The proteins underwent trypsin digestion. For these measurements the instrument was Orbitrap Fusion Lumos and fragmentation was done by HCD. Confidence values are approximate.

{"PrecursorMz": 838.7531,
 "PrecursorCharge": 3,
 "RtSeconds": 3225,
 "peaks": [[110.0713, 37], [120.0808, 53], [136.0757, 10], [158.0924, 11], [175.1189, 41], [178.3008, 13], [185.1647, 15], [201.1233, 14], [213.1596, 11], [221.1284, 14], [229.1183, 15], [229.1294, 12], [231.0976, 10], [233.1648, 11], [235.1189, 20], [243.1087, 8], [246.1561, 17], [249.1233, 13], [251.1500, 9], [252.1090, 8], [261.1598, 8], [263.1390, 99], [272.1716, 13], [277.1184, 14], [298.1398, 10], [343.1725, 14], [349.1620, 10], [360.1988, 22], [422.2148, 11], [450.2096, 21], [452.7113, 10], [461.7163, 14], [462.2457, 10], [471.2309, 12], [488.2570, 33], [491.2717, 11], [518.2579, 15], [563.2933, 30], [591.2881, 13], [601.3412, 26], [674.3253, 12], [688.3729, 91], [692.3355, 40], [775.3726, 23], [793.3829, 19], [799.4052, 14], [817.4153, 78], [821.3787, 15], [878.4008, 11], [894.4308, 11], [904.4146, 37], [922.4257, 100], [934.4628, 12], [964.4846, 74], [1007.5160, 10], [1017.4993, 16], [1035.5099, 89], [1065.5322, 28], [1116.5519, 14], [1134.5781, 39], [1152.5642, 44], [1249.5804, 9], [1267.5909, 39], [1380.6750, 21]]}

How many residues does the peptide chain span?
Its length is 22 residues.

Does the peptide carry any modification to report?
No reportable modification.

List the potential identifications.
TPNHLETELVLDSTFESLQNAR 99%

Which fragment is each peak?
b8 922.4257, y6 688.3729, b9 1035.5099, y7 817.4153, y8 964.4846, immonium F 120.0808, y10 1152.5642, y1 175.1189, b6 692.3355, b10 1134.5781, y11 1267.5909, b8-H2O 904.4146, immonium H 110.0713, y4 488.2570, b5 563.2933, y9 1065.5322, y5 601.3412, b7-H2O 775.3726, y3 360.1988, b4 450.2096, y12 1380.6750, b7 793.3829, y2 246.1561, b9-H2O 1017.4993, LD internal 229.1183, b9²⁺ 518.2579, LV-CO internal 185.1647, b8²⁺ 461.7163, y7-H2O 799.4052, TF-CO internal 221.1284, FE internal 277.1184, y3-NH3 343.1725, SL internal 201.1233, TF internal 249.1233, PNHLE internal 591.2881, b6-H2O 674.3253, y2-NH3 229.1294, y4-NH3 471.2309, LV internal 213.1596, y1-NH3 158.0924, a4 422.2148, a8 894.4308, b8-H2O²⁺ 452.7113, PNH internal 349.1620, a9 1007.5160, ET internal 231.0976, PNHL internal 462.2457, HL internal 251.1500, y11-H2O 1249.5804, NH internal 252.1090, QN internal 243.1087

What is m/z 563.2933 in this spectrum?
m/z 563.2933 is assigned as b5, that is, the first 5 residues (TPNHL), charge 1+.